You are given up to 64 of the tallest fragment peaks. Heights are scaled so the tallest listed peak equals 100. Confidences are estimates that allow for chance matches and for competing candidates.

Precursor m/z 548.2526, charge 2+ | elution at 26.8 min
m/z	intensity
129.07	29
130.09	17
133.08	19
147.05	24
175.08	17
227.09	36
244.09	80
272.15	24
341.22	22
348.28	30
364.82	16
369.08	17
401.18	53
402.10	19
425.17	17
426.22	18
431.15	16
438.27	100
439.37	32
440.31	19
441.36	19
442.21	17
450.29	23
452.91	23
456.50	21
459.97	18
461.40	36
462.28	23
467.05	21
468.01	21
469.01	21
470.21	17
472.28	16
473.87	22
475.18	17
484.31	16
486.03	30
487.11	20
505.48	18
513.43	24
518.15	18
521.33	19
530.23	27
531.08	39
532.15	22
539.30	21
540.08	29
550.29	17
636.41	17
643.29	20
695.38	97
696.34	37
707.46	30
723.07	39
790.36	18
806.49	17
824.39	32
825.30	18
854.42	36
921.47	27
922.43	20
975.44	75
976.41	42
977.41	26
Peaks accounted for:
m/z 341.22: y3
m/z 438.27: y4
m/z 695.38: y6
m/z 348.28: y6++
m/z 824.39: y7
m/z 921.47: y8
m/z 461.40: y8++
m/z 272.15: b2
m/z 401.18: b3
m/z 129.07: y1-H2O
m/z 147.05: a1 or y1
m/z 244.09: a2 or y2
m/z 539.30: precursor-H2O++
m/z 402.10: b3 isotope
m/z 439.37: y4 isotope
m/z 696.34: y6 isotope
m/z 825.30: y7 isotope
m/z 922.43: y8 isotope
ID: C(pam)PEPC(cam)PPPK (0.90)
Modified residues: propionamide on C1 and carbamidomethylation on C5; Elemental formula: C47H74N12O14S2; Monoisotopic mass: 1094.4889 Da; Explained intensity: 40%; Bonds covered: 5 of 8; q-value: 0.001; Precursor neutral mass: 1094.491 Da

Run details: Species sampled: Homo sapiens. Sample details: strain: HEK293T; material: cells; treatment: biotin; extract: streptavidin pull-down of biotinylated proteins. Cleavage enzyme: trypsin. Peptides were fragmented with HCD and the spectra were recorded on Orbitrap Fusion. Fragment tolerance: 0.5 m/z.